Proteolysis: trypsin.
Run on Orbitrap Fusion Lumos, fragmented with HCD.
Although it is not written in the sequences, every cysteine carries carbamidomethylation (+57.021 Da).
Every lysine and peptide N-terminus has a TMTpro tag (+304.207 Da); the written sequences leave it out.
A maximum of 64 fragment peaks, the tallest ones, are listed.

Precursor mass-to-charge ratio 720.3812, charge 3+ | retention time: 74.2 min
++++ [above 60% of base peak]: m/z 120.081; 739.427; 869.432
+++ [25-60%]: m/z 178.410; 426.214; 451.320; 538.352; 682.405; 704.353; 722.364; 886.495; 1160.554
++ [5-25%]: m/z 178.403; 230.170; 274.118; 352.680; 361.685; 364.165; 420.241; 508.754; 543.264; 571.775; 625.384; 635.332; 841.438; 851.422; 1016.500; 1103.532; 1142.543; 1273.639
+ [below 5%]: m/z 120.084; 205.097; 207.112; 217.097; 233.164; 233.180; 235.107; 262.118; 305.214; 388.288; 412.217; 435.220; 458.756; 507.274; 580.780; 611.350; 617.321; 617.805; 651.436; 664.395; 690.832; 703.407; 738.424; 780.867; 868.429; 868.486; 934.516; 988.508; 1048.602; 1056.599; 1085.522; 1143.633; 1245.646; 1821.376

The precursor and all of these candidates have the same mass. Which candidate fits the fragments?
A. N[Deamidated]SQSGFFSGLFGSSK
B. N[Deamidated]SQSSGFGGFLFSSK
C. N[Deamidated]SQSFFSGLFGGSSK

C, sequence N[Deamidated]SQSFFSGLFGGSSK. How many b and y ions does each candidate match? 9 for A, 7 for B and 17 for C.

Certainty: 99%
Annotation: immonium F (120.081), FG internal (205.097), SF-CO internal (207.112), SF-H2O internal (217.097), SF internal (235.107), FGG internal (262.118), whole tag (305.214), b1 (420.241), y1 (451.320), b2 (507.274), y2 (538.352), b3-H2O (617.321), y3 (625.384), b3 (635.332), y4-H2O (664.395), y4 (682.405), b4-H2O (704.353), b4 (722.364), y5 (739.427), a5 (841.438), b5-H2O (851.422), y6-H2O (868.486), b5 (869.432), y6 (886.495), a6 (988.508), b6 (1016.500), y8 (1056.599), b7-H2O (1085.522), b7 (1103.532), b8-H2O (1142.543), y9 (1143.633), b8 (1160.554), a9 (1245.646), b9 (1273.639)